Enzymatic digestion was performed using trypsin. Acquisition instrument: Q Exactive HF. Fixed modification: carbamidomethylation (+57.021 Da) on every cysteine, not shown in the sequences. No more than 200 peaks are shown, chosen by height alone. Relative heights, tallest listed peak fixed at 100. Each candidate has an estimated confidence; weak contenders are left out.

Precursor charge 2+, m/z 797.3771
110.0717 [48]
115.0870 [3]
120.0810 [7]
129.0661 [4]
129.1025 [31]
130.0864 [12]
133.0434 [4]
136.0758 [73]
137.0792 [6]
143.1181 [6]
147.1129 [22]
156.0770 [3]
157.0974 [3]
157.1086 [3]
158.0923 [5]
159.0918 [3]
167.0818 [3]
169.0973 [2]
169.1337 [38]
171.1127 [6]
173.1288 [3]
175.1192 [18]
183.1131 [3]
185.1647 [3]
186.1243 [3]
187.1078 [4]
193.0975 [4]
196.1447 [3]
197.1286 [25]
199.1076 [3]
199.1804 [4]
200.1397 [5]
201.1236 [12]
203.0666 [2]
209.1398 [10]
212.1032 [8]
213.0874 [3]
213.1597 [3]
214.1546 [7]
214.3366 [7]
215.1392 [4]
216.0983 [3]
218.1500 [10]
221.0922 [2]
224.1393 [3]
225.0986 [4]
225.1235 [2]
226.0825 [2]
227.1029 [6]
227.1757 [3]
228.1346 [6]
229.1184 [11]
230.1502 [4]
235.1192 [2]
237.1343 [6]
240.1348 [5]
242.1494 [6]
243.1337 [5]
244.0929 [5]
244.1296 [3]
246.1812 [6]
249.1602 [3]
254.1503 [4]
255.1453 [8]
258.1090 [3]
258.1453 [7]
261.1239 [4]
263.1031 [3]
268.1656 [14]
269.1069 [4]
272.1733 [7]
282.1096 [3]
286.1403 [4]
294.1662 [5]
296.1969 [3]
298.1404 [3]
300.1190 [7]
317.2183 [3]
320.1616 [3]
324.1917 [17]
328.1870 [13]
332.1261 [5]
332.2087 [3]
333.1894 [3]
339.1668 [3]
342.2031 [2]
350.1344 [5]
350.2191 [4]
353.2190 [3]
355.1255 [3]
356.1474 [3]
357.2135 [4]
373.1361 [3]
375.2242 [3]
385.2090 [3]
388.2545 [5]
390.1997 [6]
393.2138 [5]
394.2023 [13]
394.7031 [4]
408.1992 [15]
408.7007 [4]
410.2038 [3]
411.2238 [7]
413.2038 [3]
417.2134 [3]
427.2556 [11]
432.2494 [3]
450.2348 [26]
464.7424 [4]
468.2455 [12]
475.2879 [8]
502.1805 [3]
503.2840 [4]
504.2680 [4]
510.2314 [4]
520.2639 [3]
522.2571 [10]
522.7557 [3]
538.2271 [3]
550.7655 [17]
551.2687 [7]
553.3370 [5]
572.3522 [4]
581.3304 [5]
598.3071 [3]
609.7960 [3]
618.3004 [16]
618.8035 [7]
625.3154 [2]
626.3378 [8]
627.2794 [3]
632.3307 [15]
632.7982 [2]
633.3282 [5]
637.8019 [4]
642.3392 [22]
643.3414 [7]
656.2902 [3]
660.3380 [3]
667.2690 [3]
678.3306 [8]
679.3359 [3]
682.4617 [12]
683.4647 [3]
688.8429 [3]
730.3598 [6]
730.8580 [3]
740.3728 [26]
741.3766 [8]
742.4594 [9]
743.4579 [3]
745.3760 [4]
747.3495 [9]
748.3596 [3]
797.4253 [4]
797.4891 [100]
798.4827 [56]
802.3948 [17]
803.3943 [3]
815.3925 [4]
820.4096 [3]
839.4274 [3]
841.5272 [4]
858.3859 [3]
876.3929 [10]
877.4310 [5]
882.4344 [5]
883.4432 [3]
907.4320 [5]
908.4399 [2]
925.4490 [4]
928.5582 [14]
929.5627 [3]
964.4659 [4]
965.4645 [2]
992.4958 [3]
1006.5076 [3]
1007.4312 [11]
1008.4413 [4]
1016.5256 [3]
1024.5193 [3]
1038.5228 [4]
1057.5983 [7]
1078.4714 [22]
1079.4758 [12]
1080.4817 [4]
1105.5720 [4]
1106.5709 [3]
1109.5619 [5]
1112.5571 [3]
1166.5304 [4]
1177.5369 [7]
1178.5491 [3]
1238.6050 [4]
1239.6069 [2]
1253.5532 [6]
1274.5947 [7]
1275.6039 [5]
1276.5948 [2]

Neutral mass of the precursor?
Subtract 1.00728 from the m/z and multiply the result by 2: 1592.740 Da.

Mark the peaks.
147.1129: y1, 246.1812: y2, 375.2242: y3, 504.2680: y4, 632.3307: y6, 747.3495: y7, 876.3929: y8, 1007.4312: y9, 1078.4714: y10, 1177.5369: y11, 1274.5947: y12, 637.8019: y12^2, 157.0974: b2, 320.1616: b3, 417.2134: b4, 130.0864: y1-NH3, 357.2135: y3-H2O, 858.3859: y8-H2O, 129.1025: a2, 244.0929: N[Deamidated]GA internal, 258.1090: GAE internal, 268.1656: PVA internal, 332.1261: AME internal, 373.1361: EN[Deamidated]GA internal, 136.0758: imm(Y), 137.0792: imm(Y) isotope, 633.3282: y6 isotope, 748.3596: y7 isotope, 1008.4413: y9 isotope, 1079.4758: y10 isotope, 1080.4817: y10 2nd isotope, 1178.5491: y11 isotope, 1275.6039: y12 isotope

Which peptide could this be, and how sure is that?
VGYPVAMEN[Deamidated]GAEEVK (confidence 99%)

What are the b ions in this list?
b2, b3 and b4.

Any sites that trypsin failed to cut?
There are none.

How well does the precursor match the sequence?
The m/z should be 797.3769 in theory, so the error is +0.3 ppm.